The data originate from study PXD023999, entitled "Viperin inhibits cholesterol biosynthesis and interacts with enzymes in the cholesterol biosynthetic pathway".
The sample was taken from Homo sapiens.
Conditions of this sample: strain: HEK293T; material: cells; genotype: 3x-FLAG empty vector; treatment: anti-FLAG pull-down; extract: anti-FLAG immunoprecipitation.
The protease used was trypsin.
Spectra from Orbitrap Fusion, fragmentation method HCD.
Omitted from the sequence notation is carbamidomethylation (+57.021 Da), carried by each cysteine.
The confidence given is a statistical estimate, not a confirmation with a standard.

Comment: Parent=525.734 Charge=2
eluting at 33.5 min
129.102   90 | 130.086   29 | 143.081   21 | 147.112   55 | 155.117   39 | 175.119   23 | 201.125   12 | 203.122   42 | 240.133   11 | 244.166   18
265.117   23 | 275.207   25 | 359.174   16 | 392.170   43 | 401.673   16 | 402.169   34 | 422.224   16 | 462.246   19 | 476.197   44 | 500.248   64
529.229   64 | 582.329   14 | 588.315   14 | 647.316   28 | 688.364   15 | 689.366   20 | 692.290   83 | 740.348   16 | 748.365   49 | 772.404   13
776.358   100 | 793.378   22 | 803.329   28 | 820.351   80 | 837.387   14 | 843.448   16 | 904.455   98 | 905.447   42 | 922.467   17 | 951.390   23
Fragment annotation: 175.12 -> y1 +R, 392.17 -> y3 +GC, 529.23 -> y4 +H, 265.12 -> y4^2+, 692.29 -> y5 +Y, 820.35 -> y6 +Q, 951.39 -> y7 +M, 476.20 -> y7^2+, 359.17 -> b3 +VMQ, 803.33 -> y6-NH3, 402.17 -> y6-NH3^2+, 203.12 -> a2
Sequence: VMQYHGCR (0.99)
Calculated monoisotopic mass: 1049.4535 Da; Share of listed intensity explained: 36%; Bonds covered: 6 of 7; Taxon: Homo sapiens; Measured neutral mass: 1049.453 Da; Residues whose order the peaks leave open: G6-C7